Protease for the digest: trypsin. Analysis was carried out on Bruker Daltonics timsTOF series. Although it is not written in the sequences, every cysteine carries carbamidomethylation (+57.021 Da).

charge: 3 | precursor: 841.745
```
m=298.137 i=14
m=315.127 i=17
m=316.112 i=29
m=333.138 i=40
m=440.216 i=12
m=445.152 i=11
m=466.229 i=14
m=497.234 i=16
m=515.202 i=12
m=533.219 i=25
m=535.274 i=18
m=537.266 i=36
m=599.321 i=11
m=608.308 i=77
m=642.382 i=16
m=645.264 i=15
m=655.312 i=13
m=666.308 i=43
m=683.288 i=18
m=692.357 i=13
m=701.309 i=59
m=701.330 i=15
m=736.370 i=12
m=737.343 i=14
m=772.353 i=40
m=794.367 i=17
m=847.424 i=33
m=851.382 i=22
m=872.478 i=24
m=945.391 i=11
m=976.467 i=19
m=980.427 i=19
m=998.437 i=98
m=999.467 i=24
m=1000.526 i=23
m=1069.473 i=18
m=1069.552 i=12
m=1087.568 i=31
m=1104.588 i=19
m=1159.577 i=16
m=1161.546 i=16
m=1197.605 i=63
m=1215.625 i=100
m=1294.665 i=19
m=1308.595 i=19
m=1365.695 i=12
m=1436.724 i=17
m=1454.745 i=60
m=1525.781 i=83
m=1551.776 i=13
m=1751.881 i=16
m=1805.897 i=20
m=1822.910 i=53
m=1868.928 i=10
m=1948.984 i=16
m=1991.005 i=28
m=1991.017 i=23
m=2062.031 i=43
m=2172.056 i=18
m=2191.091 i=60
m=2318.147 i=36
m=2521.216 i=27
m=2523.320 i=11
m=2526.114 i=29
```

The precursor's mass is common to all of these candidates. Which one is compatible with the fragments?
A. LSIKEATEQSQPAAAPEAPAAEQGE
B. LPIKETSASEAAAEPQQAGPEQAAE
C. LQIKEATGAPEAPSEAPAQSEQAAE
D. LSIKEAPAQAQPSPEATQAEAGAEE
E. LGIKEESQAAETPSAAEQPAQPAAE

Pick A, LSIKEATEQSQPAAAPEAPAAEQGE. The b and y ion matches total 21 for A, 4 for B, 0 for C, 1 for D and 0 for E.

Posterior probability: 0.99
Interpreted peaks: 298.137 internal-APE, 315.127 y3-18, 316.112 y3-17, 333.138 y3, 445.152 y4-17, 466.229 internal-PEAPA, 497.234 internal-PAAEQ, 515.202 y5-18, 533.219 y5, 535.274 b10-18(2+), 537.266 internal-PAAAPE, 608.308 b11(2+), 642.382 b6, 683.288 y7-18, 692.357 b13(2+), 701.309 y7, 737.343 y22(3+), 772.353 y8, 872.478 b8, 980.427 y10-18, 998.437 y10, 1000.526 b9, 1069.473 y11, 1069.552 b10-18, 1087.568 b10, 1197.605 b11-18, 1215.625 b11, 1294.665 b12-18, 1308.595 y14, 1365.695 b13-18, 1436.724 b14-18, 1454.745 b14, 1525.781 b15, 1751.881 b17, 1805.897 b18-17, 1822.910 b18, 1991.005 b20, 2062.031 b21, 2191.091 b22